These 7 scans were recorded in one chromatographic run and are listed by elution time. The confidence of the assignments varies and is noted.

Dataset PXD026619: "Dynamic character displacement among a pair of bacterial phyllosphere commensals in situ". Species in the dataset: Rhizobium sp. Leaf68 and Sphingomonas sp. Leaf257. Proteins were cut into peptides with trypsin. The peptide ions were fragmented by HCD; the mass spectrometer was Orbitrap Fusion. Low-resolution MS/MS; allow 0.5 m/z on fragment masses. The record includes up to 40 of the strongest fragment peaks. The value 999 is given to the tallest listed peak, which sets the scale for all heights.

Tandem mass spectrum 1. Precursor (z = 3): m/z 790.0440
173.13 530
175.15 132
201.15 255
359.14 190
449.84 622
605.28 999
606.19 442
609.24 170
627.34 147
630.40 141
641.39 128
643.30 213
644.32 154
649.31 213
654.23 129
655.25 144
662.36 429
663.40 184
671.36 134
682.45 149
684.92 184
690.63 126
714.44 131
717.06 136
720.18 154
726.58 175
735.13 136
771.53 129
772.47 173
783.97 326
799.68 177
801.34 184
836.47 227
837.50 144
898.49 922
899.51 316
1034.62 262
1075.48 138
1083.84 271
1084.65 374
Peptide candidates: {"SIVSSRPNGEEQGQPSAHEMAR as its M+1 isotope": "very strong, 98%"}
PTMs: none
Elemental formula: C95H155N33O36S
Intensity explained: 38%
Bonds covered: 7 of 21
Neutral mass: 2367.110 Da (M+1 peak)
Matched peaks: 898.49 b9 or y8, 449.84 b9^2 or y8^2, 173.13 a2, 1083.84 y20^2, 1034.62 y19^2, 201.15 b2, 643.30 y5, 801.34 y7, 726.58 b14-H2O^2 or y13-H2O^2, 630.40 b6, 175.15 y1, 714.44 y6

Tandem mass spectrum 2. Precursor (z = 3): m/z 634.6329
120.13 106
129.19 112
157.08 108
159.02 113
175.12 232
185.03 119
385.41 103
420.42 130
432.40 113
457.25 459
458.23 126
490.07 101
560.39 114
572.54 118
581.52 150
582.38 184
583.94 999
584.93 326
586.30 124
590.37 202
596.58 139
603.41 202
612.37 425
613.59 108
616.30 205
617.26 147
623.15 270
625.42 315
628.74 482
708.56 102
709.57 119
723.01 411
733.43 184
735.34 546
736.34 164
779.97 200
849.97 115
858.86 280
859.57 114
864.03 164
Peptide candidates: {"WRNYDYNRFEPGQR as its M+1 isotope": "very strong, 98%"}
PTMs: none
Elemental formula: C85H117N27O24
Intensity explained: 45%
Bonds covered: 6 of 13
Neutral mass: 1900.877 Da (M+1 peak)
Matched peaks: 583.94 y9^2, 735.34 b5, 457.25 y4 or b3, 723.01 y11^2 or b10^2, 175.12 y1, 779.97 y12^2, 733.43 y6, 864.03 b13^2, 736.34 b5 isotope, 586.30 y5, 572.54 y13^3, 159.02 Imm-W, 157.08 y1-H2O, 120.13 Imm-F

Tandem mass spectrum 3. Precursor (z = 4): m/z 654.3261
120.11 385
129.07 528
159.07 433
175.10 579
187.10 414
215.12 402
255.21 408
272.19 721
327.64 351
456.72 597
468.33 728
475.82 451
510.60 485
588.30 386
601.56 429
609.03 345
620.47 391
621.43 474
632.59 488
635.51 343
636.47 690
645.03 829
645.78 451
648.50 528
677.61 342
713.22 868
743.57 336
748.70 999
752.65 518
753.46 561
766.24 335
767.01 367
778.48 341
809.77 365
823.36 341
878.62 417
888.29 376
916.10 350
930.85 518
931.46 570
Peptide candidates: {"M(ox)GHAGAIVSGGQGGAEDKIAAMEAAGIK as its M+1 isotope": "moderate, 65%"}
Neutral mass: 2613.275 Da (M+1 peak)
Matched peaks: 931.46 y20^2, 753.46 b8, 129.07 y1-H2O, 632.59 b21^3, 588.30 y6, 120.11 a1, 327.64 b7^2

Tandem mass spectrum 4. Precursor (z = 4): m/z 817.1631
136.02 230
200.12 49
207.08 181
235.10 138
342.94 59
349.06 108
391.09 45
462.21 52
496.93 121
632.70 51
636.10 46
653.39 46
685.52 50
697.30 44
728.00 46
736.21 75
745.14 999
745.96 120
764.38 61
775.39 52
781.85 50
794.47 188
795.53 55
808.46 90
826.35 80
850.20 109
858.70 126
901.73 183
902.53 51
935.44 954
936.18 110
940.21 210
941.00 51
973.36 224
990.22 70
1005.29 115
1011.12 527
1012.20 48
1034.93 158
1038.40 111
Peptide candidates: {"YANITNRPGANDVYQVPQNASYNIVNGRR as its M+1 isotope": "strong, 85%"}
PTMs: none
Elemental formula: C140H218N46O45
Intensity explained: 69%
Bonds covered: 9 of 28
Neutral mass: 3264.623 Da (M+1 peak)
Matched peaks: 745.14 y13^2, 935.44 y25^3, 1011.12 y27^3, 136.02 Imm-Y, 940.21 y16^2, 794.47 y14^2, 901.73 y24^3, 207.08 a2, 1034.93 y28^3, 235.10 b2, 858.70 y15^2, 1038.40 y18-H2O^2 or y18-NH3^2, 349.06 b3, 462.21 b4, 775.39 b14^2

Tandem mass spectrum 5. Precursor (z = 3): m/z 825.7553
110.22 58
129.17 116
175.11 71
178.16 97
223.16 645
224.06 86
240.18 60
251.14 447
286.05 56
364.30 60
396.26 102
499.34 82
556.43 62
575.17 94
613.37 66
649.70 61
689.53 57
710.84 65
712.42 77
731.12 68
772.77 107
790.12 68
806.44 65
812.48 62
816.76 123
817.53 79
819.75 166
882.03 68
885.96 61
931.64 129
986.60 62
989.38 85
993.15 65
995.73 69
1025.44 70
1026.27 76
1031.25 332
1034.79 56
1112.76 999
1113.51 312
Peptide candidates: {"HIYAQVIDDEAGRTVASASTLEK as its M+1 isotope": "strong, 90%"}
PTMs: none
Elemental formula: C106H172N30O38
Intensity explained: 66%
Bonds covered: 7 of 22
Neutral mass: 2474.244 Da (M+1 peak)
Matched peaks: 1112.76 y21^2, 223.16 a2, 251.14 b2, 1031.25 y20^2, 819.75 prec-H2O^3, 931.64 y18^2, 816.76 y16-H2O^2 or y16-NH3^2, 129.17 y1-H2O, 396.26 b3-H2O, 989.38 y10-NH3, 712.42 b6, 995.73 y19^2, 882.03 y17^2, 613.37 b5, 993.15 b19^2, 806.44 y8, 986.60 y19-H2O^2

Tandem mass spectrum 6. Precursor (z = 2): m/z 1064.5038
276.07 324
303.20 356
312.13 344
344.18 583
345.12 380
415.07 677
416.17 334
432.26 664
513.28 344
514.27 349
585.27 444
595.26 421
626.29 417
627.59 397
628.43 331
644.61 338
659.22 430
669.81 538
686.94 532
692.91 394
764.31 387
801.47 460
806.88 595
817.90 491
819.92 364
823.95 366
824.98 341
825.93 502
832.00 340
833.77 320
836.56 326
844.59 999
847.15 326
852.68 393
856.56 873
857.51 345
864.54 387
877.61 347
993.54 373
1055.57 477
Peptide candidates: {"DTSFQLGQVASPDDAYLGSR as its M+1 isotope": "weak, 40%"}
Neutral mass: 2126.993 Da (M+1 peak)
Matched peaks: 432.26 y4, 595.26 y5, 993.54 y9, 276.07 a3

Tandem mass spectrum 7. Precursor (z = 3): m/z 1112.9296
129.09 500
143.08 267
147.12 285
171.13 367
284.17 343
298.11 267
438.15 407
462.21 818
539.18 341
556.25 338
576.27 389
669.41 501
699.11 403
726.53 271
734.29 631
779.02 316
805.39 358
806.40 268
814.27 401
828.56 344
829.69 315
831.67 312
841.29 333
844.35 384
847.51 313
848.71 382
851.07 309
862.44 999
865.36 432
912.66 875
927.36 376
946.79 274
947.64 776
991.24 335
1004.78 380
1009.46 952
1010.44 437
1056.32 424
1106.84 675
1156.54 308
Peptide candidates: {"AVITGNLTIKDQTKPVTLNATFFGAGTNPMSK as its M+1 isotope": "very strong, 98%"}
PTMs: none
Elemental formula: C148H243N39O46S
Intensity explained: 55%
Bonds covered: 15 of 31
Neutral mass: 3335.767 Da (M+1 peak)
Matched peaks: 862.44 y9, 1009.46 y10, 462.21 y4, 947.64 b18^2, 1106.84 prec-H2O^3, 734.29 y7, 669.41 b7, 129.09 y1-H2O, 1010.44 y10 isotope, 576.27 y5, 1004.78 b19^2, 171.13 b2, 805.39 y8, 284.17 b3, 556.25 b6, 991.24 y19^2, 1156.54 y11, 147.12 y1, 143.08 a2